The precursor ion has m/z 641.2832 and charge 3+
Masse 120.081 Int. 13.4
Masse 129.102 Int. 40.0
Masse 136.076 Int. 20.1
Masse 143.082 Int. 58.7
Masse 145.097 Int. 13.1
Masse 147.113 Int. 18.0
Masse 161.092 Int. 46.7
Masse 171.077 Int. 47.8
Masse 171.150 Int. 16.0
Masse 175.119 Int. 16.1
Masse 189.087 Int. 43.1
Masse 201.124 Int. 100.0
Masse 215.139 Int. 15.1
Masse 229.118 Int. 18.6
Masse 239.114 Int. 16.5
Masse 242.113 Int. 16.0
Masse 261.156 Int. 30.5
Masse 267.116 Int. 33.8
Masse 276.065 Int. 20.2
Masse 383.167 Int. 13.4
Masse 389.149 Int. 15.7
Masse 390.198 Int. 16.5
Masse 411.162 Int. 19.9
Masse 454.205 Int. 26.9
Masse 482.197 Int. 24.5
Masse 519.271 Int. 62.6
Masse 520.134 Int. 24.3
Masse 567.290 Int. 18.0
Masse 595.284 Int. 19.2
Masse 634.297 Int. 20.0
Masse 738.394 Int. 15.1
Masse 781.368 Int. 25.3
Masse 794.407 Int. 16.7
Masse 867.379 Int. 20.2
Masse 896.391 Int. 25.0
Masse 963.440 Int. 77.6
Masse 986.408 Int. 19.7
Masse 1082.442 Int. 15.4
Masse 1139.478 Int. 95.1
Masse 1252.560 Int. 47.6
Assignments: y4 = 519.271; y5 = 634.297; y6 = 781.368; y7 = 896.391; y10 = 1139.478; y11 = 1252.560; y16++ = 867.379; b2 = 189.087; b2-H2O = 171.077; b3-H2O = 242.113; a2 = 161.092; int GDTH = 411.162; F immonium = 120.081
Potential peptides:
1. STAGDTHLGGEDFDNRMV [90%]
Chemical formula: C78H120N24O31S
Calculated monoisotopic mass: 1920.8272 Da
Precursor error: +0.3 ppm

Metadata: Sample organism: Homo sapiens. Sample details: clinical group: histologically normal; time: fetal; material: liver; extract: basic reversed-phase peptide fractionation; method: basic reversed-phase fractionation, LTQ Orbitrap Elite; fraction: 09. Fragmentation by HCD.